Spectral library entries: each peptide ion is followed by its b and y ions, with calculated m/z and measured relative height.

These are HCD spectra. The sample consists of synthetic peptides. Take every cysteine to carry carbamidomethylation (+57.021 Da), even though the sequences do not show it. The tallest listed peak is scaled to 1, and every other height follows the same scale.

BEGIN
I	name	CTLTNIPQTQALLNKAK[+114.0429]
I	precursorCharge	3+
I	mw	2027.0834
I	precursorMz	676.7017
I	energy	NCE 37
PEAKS
(261.156 m/z, 0.840) [y1]
(262.086 m/z, 0.850) [b2]
(332.193 m/z, 0.760) [y2]
(375.170 m/z, 0.360) [b3]
(460.288 m/z, 1.000) [y3]
(476.217 m/z, 0.160) [b4]
(574.331 m/z, 0.910) [y4]
(590.260 m/z, 0.530) [b5]
(663.380 m/z, 0.150) [y11++]
(687.415 m/z, 0.850) [y5]
(703.344 m/z, 0.830) [b6]
(800.499 m/z, 0.730) [y6]
(871.536 m/z, 0.540) [y7]
(999.595 m/z, 0.170) [y8]
(1100.642 m/z, 0.310) [y9]
END

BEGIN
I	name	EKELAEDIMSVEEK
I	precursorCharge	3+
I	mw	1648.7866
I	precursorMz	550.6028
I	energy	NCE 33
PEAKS
(147.113 m/z, 0.130) [y1]
(258.145 m/z, 0.220) [b2]
(276.155 m/z, 0.240) [y2]
(296.153 m/z, 0.030) [y5++]
(361.673 m/z, 0.080) [y6++]
(387.187 m/z, 0.290) [b3]
(405.198 m/z, 0.190) [y3]
(408.193 m/z, 0.020) [b7++]
(418.215 m/z, 0.010) [y7++]
(500.271 m/z, 0.060) [b4]
(504.266 m/z, 0.190) [y4]
(571.309 m/z, 0.050) [b5]
(591.298 m/z, 1.000) [y5]
(700.351 m/z, 0.050) [b6]
(722.339 m/z, 0.950) [y6]
(815.378 m/z, 0.540) [b7]
(835.423 m/z, 0.080) [y7]
(928.462 m/z, 0.120) [b8]
(950.450 m/z, 0.080) [y8]
(1079.493 m/z, 0.010) [y9]
END

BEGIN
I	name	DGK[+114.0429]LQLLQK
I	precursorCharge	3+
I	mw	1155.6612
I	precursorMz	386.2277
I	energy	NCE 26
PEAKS
(147.113 m/z, 0.340) [y1]
(173.056 m/z, 0.170) [b2]
(194.631 m/z, 0.060) [y3++]
(208.100 m/z, 0.080) [b3++]
(251.173 m/z, 0.070) [y4++]
(264.642 m/z, 0.070) [b4++]
(275.171 m/z, 0.330) [y2]
(388.255 m/z, 0.750) [y3]
(415.194 m/z, 0.400) [b3]
(492.814 m/z, 0.070) [y7++]
(501.340 m/z, 1.000) [y4]
(521.324 m/z, 0.050) [y8++]
(528.278 m/z, 0.210) [b4]
(629.398 m/z, 0.210) [y5]
(656.336 m/z, 0.150) [b5]
(742.482 m/z, 0.120) [y6]
(769.420 m/z, 0.050) [b6]
END

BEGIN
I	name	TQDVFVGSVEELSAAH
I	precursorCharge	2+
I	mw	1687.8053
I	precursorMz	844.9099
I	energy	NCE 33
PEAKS
(156.077 m/z, 0.240) [y1]
(227.114 m/z, 0.130) [y2]
(230.114 m/z, 0.460) [b2]
(298.151 m/z, 0.110) [y3]
(345.140 m/z, 1.000) [b3]
(385.183 m/z, 0.240) [y4]
(444.209 m/z, 0.230) [b4]
(498.267 m/z, 0.140) [y5]
(591.277 m/z, 0.100) [b5]
(627.310 m/z, 0.090) [y6]
(690.346 m/z, 0.020) [b6]
(730.357 m/z, 0.010) [y14++]
(756.352 m/z, 0.090) [y7]
(855.421 m/z, 0.040) [y8]
(942.453 m/z, 0.060) [y9]
(999.474 m/z, 0.330) [y10]
(1098.543 m/z, 0.150) [y11]
(1245.611 m/z, 0.180) [y12]
(1344.679 m/z, 0.030) [y13]
(1459.706 m/z, 0.070) [y14]
END

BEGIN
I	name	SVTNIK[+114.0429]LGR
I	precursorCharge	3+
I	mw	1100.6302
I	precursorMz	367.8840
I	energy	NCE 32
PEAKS
(175.119 m/z, 0.230) [y1]
(187.108 m/z, 0.300) [b2]
(232.140 m/z, 0.420) [y2]
(288.155 m/z, 0.030) [b3]
(294.185 m/z, 0.030) [y4++]
(345.224 m/z, 1.000) [y3]
(350.727 m/z, 0.110) [y5++]
(407.748 m/z, 0.020) [y6++]
(458.272 m/z, 0.020) [y7++]
(587.362 m/z, 0.700) [y4]
(700.446 m/z, 0.460) [y5]
(814.489 m/z, 0.120) [y6]
END

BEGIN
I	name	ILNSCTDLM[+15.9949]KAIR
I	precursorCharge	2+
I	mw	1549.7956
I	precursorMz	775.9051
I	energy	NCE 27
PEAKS
(175.119 m/z, 0.134) [y1]
(227.175 m/z, 0.224) [b2]
(288.203 m/z, 0.060) [y2]
(341.218 m/z, 0.134) [b3]
(359.240 m/z, 0.090) [y3]
(428.250 m/z, 0.060) [b4]
(487.335 m/z, 0.075) [y4]
(562.284 m/z, 0.045) [y9++]
(588.281 m/z, 0.015) [b5]
(605.800 m/z, 0.209) [y10++]
(634.370 m/z, 0.075) [y5]
(662.821 m/z, 1.000) [y11++]
(719.363 m/z, 0.463) [y12++]
(747.455 m/z, 0.164) [y6]
(804.356 m/z, 0.090) [b7]
(862.482 m/z, 0.090) [y7]
(963.529 m/z, 0.239) [y8]
(1123.560 m/z, 0.179) [y9]
(1192.570 m/z, 0.030) [b10]
(1210.592 m/z, 0.209) [y10]
(1263.607 m/z, 0.030) [b11]
(1324.635 m/z, 0.254) [y11]
(1376.691 m/z, 0.045) [b12]
END

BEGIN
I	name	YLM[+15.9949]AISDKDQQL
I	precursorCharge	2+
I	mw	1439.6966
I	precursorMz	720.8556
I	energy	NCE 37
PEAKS
(132.102 m/z, 0.120) [y1]
(260.160 m/z, 0.110) [y2]
(277.155 m/z, 0.710) [b2]
(388.219 m/z, 0.040) [y3]
(424.190 m/z, 1.000) [b3]
(495.227 m/z, 0.480) [b4]
(503.246 m/z, 0.020) [y4]
(527.250 m/z, 0.010) [b9++]
(591.279 m/z, 0.190) [b10++]
(608.311 m/z, 0.050) [b5]
(631.341 m/z, 0.290) [y5]
(695.343 m/z, 0.070) [b6]
(746.368 m/z, 0.210) [y6]
(833.400 m/z, 0.530) [y7]
(946.484 m/z, 0.200) [y8]
(1017.521 m/z, 0.160) [y9]
(1053.492 m/z, 0.040) [b9]
(1164.557 m/z, 0.060) [y10]
(1181.551 m/z, 0.030) [b10]
END

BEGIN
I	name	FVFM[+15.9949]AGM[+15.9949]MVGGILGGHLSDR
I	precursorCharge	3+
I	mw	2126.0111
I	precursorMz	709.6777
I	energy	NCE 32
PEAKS
(175.119 m/z, 0.430) [y1]
(247.144 m/z, 0.440) [b2]
(314.164 m/z, 0.090) [y5++]
(371.186 m/z, 0.230) [y7++]
(377.178 m/z, 0.220) [y3]
(394.213 m/z, 0.080) [b3]
(427.728 m/z, 0.210) [y8++]
(490.262 m/z, 0.170) [y4]
(541.291 m/z, 0.280) [y11++]
(590.825 m/z, 0.160) [y12++]
(627.321 m/z, 0.060) [y5]
(656.346 m/z, 0.080) [y13++]
(684.342 m/z, 0.170) [y6]
(741.364 m/z, 1.000) [y7]
(758.374 m/z, 0.360) [y15++]
(793.893 m/z, 0.380) [y16++]
(854.448 m/z, 0.580) [y8]
(867.410 m/z, 0.080) [y17++]
(919.444 m/z, 0.070) [b18++]
(1024.553 m/z, 0.190) [y10]
(1081.575 m/z, 0.720) [y11]
(1180.643 m/z, 0.080) [y12]
(1311.684 m/z, 0.070) [y13]
END